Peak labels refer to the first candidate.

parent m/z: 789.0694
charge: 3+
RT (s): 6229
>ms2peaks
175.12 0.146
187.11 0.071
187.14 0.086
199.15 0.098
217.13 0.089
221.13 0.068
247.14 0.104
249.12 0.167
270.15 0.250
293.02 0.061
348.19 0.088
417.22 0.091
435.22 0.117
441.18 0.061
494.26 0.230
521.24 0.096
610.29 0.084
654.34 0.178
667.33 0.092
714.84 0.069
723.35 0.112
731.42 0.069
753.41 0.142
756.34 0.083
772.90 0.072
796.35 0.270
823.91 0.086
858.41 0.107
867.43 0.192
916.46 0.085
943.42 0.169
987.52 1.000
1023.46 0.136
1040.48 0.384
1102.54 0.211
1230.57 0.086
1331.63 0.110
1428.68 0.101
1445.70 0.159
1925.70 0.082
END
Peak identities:
y1 175.12
b2 187.11
int VV 199.15
int TF-CO 221.13
int FV 247.14
int TF 249.12
b3-H2O 270.15
int TFV 348.19
b4-H2O 417.22
b4 435.22
y8 2+ 494.26
y5 654.34
y12-NH3 2+ 714.84
y12 2+ 723.35
y6 753.41
y13 2+ 772.90
y15-NH3 2+ 858.41
y16 2+ 916.46
y8 987.52
y9 1102.54
y11 1331.63
y12-NH3 1428.68
y12 1445.70
Peptide: VSTFVVSTVNTQDPHVNAFFR
Estimated confidence: firm, 99%
Competing matches: none in contention
Modified residues: none
Formula: C107H161N29O32
Calculated monoisotopic mass: 2364.1862 Da
Precursor error: +0.1 ppm
Share of listed intensity explained: 64%
Cleavages seen: 11 of 20
Organism: Mus musculus
Order not shown by the fragments: V1-S2, T3-F4, V6-T8, T11-Q12, P14-H15, N17-F20
Probable co-eluting peptide: TISHPPDMSGWNPFGEDNFSK (3+), giving y5 610.29, y7 796.35, y8 943.42, b10 1023.46, y9 1040.48

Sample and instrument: In terms of species, the sample is from Mus musculus. Digestion protease: trypsin. The spectra come from Orbitrap Exploris 480, and fragmentation was by HCD.